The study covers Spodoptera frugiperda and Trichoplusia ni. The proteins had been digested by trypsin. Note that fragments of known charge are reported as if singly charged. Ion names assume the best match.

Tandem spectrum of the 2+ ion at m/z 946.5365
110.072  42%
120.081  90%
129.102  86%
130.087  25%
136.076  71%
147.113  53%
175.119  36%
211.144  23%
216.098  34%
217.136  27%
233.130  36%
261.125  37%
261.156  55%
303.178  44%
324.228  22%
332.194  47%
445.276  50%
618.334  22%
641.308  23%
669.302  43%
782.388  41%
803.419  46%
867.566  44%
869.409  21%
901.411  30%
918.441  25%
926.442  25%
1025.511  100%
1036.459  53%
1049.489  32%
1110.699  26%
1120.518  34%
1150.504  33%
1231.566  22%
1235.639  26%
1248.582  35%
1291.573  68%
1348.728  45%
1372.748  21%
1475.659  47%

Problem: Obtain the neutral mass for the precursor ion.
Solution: It is 1891.058 Da, since (m/z − 1.00728) × 2 gives that value.

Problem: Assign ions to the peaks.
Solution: 110.072 imm(H); 129.102 y1-H2O; 130.087 y1-NH3; 147.113 y1; 211.144 PL internal; 217.136 a2; 261.156 y2; 324.228 PLL internal; 332.194 y3; 445.276 y4; 618.334 b12^2+; 641.308 a6; 669.302 b6; 782.388 b7; 867.566 y8; 926.442 b9; 1025.511 b10; 1110.699 y11; 1235.639 b12; 1348.728 b13

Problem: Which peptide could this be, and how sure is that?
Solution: MIASEHLSGVPLLVLANK
P(correct): 0.99

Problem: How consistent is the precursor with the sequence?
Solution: Error -0.9 ppm vs. calculated m/z 946.5373.

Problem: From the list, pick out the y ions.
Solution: y1, y2, y3, y4, y8 and y11.

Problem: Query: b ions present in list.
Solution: b6, b7, b9, b10, b12 and b13.

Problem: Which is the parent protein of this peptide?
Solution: ADP-ribosylation factor-related protein 1 (LOC118267057, A0A2H1WD19, Spodoptera frugiperda), residues 118 to 135.